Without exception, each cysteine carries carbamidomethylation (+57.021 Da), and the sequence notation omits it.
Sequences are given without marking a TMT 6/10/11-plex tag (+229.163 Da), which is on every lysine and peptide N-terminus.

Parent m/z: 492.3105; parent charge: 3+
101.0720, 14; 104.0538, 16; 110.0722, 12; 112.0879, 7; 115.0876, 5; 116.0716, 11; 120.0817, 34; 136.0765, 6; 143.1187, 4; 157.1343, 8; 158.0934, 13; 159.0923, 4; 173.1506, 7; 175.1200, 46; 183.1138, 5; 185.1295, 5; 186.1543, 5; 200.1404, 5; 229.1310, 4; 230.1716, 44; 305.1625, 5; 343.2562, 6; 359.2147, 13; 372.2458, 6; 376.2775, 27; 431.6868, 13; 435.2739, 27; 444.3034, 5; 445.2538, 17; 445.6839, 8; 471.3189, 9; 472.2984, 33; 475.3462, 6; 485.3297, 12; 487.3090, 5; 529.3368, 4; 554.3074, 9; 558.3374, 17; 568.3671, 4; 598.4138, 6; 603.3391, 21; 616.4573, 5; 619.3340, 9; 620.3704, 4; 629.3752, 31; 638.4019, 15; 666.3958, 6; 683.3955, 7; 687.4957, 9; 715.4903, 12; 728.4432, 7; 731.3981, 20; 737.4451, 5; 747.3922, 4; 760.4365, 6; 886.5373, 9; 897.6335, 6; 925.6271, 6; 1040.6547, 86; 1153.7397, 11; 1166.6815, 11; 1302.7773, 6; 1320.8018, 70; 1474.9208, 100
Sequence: GKAPLDLFR [high]
PTMs: only the fixed ones; Molecular formula: C63[13C]8H117N15[15N]2O16; Matched intensity: 44%; Cleavages seen: 5 of 8; From protein: Lrp/AsnC family transcriptional regulator (H16_A3530, Q0K5Y2); Residues: 85-93; Order taken from the database: G1-A3, P4-L5
Annotated peaks:
101.0720, 14 unknown; 104.0538, 16 unknown; 110.0722, 12 unknown; 112.0879, 7 immonium R-NH3; 115.0876, 5 unknown; 116.0716, 11 unknown; 120.0817, 34 immonium F; 136.0765, 6 unknown; 143.1187, 4 unknown; 157.1343, 8 unknown; 158.0934, 13 y1-NH3; 159.0923, 4 unknown; 173.1506, 7 unknown; 175.1200, 46 y1; 183.1138, 5 unknown; 185.1295, 5 unknown; 186.1543, 5 unknown; 200.1404, 5 unknown; 229.1310, 4 unknown; 230.1716, 44 whole tag; 305.1625, 5 y2-NH3; 343.2562, 6 unknown; 359.2147, 13 unknown; 372.2458, 6 unknown; 376.2775, 27 unknown; 431.6868, 13 unknown; 435.2739, 27 y3; 444.3034, 5 unknown; 445.2538, 17 unknown; 445.6839, 8 unknown; 471.3189, 9 unknown; 472.2984, 33 unknown; 475.3462, 6 unknown; 485.3297, 12 unknown; 487.3090, 5 unknown; 529.3368, 4 unknown; 554.3074, 9 unknown; 558.3374, 17 unknown; 568.3671, 4 b7-H2O^2; 598.4138, 6 unknown; 603.3391, 21 unknown; 616.4573, 5 a2; 619.3340, 9 unknown; 620.3704, 4 unknown; 629.3752, 31 unknown; 638.4019, 15 unknown; 666.3958, 6 unknown; 683.3955, 7 unknown; 687.4957, 9 a3; 715.4903, 12 b3; 728.4432, 7 unknown; 731.3981, 20 unknown; 737.4451, 5 unknown; 747.3922, 4 unknown; 760.4365, 6 y6; 886.5373, 9 unknown; 897.6335, 6 a5; 925.6271, 6 b5; 1040.6547, 86 b6; 1153.7397, 11 b7; 1166.6815, 11 unknown; 1302.7773, 6 unknown; 1320.8018, 70 unknown; 1474.9208, 100 precursor

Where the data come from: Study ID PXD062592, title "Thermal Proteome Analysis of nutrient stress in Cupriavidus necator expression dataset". Sample origin: Cupriavidus necator H16. The sample: strain: H16; material: cells. Digestion protease: trypsin. MS used: Q Exactive. Fragments with a clear isotope pattern were recalculated as singly charged ions.